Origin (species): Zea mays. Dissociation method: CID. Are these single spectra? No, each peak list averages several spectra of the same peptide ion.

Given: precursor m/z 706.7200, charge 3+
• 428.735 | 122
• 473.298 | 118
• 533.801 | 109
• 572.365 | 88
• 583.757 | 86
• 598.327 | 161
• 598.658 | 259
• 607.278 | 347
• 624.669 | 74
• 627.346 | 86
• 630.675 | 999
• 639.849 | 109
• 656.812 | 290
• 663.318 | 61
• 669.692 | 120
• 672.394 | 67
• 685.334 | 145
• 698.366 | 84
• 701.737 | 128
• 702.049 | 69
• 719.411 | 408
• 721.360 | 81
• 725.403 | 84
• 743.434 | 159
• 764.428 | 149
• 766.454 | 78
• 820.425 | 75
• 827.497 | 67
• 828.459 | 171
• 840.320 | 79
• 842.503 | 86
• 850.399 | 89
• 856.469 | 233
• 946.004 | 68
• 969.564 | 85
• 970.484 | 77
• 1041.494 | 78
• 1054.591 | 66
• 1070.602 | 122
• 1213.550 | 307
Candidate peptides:
  IDPHQTSAVVTLHGQLFVR	0.90
Modifications: none | Molecular formula: C95H152N28O27 | Explained intensity: 46% | Bond coverage: 9 of 18 | Order not fixed by the main ion series: I1-D2, T6-A8, G14-R19
Assignments: 630.675 (y17(3+)), 719.411 (y6), 598.658 (y16(3+) M+1), 856.469 (y7), 828.459 (y15(2+)), 598.327 (y16(3+)), 764.428 (y14(2+)), 1070.602 (y9), 428.735 (y7(2+)), 850.399 (b8), 969.564 (y8)